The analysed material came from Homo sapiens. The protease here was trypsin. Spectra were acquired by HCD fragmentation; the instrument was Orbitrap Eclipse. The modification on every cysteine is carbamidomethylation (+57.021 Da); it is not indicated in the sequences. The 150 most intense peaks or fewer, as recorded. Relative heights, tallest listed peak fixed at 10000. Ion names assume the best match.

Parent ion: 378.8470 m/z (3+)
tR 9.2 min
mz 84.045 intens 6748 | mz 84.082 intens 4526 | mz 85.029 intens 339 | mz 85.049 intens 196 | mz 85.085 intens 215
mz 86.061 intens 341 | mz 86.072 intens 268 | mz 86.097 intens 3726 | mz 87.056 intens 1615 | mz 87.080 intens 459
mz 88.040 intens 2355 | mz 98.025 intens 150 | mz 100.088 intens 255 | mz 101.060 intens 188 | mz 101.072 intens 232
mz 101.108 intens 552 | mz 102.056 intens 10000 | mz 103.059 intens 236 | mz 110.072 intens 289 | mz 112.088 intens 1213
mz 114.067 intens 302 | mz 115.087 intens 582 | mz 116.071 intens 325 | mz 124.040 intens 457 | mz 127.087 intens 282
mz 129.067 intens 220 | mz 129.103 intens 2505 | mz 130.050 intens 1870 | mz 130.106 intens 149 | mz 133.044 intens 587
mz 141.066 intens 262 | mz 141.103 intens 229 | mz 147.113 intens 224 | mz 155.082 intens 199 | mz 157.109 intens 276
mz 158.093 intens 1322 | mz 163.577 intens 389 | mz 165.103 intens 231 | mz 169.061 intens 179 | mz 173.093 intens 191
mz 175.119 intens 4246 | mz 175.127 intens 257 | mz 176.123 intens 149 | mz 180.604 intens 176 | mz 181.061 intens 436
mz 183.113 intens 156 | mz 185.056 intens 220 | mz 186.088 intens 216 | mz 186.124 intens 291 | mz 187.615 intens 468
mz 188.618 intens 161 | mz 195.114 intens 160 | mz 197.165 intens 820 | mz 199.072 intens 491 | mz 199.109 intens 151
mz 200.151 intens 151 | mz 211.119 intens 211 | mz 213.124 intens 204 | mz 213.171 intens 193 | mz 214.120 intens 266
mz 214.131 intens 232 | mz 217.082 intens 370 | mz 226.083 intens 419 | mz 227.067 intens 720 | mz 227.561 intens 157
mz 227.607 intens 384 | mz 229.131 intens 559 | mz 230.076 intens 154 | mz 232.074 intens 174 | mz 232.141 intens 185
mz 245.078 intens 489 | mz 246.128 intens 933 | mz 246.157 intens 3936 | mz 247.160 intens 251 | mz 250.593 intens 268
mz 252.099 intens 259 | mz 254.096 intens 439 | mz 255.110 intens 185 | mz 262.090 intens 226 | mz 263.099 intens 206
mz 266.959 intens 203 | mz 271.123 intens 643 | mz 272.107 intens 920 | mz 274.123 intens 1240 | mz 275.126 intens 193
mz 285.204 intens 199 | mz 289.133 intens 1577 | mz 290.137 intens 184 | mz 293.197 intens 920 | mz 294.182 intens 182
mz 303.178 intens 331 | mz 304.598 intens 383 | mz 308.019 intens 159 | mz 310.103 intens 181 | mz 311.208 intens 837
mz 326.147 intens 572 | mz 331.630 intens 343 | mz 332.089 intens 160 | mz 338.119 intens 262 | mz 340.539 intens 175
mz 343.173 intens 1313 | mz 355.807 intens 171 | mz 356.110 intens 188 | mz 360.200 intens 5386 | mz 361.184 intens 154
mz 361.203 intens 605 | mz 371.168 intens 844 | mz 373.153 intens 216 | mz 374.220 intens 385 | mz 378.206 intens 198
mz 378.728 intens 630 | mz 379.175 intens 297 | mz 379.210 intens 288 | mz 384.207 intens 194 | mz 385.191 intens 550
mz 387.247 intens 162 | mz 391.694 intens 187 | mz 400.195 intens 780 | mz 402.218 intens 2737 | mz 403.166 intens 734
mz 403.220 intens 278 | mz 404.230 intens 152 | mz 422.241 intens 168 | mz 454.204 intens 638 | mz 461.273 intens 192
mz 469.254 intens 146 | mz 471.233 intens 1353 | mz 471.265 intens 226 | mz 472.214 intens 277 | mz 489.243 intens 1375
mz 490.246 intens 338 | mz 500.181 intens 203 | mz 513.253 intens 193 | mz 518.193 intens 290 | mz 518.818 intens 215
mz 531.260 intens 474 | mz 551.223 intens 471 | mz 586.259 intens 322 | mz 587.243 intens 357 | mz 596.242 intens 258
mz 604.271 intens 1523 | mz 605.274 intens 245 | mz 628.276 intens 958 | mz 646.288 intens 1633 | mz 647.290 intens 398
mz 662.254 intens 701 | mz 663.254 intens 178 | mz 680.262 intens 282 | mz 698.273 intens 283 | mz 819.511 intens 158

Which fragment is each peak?
84.045 = immonium E-H2O, 84.082 = immonium K-NH3, 85.049 = immonium E-H2O isotope, 85.085 = immonium K-NH3 isotope, 86.097 = immonium L/I, 87.056 = immonium N, 88.040 = immonium D, 101.108 = a1, 102.056 = immonium E, 103.059 = immonium E isotope, 112.088 = immonium R-NH3, 133.044 = immonium C(cam), 157.109 = y1-H2O, 158.093 = y1-NH3, 175.119 = y1, 176.123 = y1 isotope, 180.604 = y3++, 229.131 = y2-NH3, 246.157 = y2, 247.160 = y2 isotope, 271.123 = b2-H2O, 272.107 = b2-NH3, 289.133 = b2, 290.137 = b2 isotope, 343.173 = y3-NH3, 360.200 = y3, 361.203 = y3 isotope, 374.220 = a3, 384.207 = b3-H2O, 385.191 = b3-NH3, 402.218 = b3, 403.166 = int(CLE), 403.220 = b3 isotope, 471.233 = y4-H2O, 472.214 = y4-NH3, 489.243 = y4, 490.246 = y4 isotope, 513.253 = b4-H2O, 518.193 = int(CLED), 531.260 = b4, 586.259 = y5-H2O, 587.243 = y5-NH3, 604.271 = y5, 605.274 = y5 isotope, 628.276 = b5-H2O, 646.288 = b5, 647.290 = b5 isotope

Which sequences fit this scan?
KCLEDENAR [0.99]

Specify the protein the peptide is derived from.
Desmoplakin (DSP, P15924), residues 1498 to 1506.

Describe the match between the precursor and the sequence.
Error +5.0 ppm vs. calculated m/z 378.8451.

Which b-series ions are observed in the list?
b2, b3, b4 and b5.

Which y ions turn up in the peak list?
y1, y2, y3, y4 and y5.